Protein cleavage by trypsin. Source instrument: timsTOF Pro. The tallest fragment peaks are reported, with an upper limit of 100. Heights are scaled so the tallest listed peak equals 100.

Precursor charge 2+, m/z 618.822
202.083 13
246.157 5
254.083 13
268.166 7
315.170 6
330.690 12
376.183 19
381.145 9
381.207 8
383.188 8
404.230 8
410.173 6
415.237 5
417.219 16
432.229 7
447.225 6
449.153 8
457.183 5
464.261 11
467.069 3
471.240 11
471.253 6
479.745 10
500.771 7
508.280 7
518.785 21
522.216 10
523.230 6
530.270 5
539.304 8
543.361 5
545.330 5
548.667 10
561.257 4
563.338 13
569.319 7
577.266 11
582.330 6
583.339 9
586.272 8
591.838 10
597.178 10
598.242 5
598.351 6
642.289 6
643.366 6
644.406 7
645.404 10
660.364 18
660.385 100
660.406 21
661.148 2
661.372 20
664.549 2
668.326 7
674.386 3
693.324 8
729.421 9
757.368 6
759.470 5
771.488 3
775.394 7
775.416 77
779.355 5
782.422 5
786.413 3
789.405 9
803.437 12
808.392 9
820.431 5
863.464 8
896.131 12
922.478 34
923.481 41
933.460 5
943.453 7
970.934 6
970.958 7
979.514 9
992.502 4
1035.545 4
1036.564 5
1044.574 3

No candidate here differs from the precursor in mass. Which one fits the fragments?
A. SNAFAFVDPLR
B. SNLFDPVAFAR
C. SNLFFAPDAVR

Answer: B
How many b and y ions match? 2 for A, 11 for B and 5 for C.

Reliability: 99%
Assigned peaks:
* 202.083 = b2
* 246.157 = y2
* 268.166 = int PVA
* 315.170 = b3
* 330.690 = y6^2+
* 415.237 = int PVAF
* 464.261 = y4
* 563.338 = y5
* 577.266 = b5
* 643.366 = y6-NH3
* 660.385 = y6
* 775.416 = y7
* 922.478 = y8
* 1035.545 = y9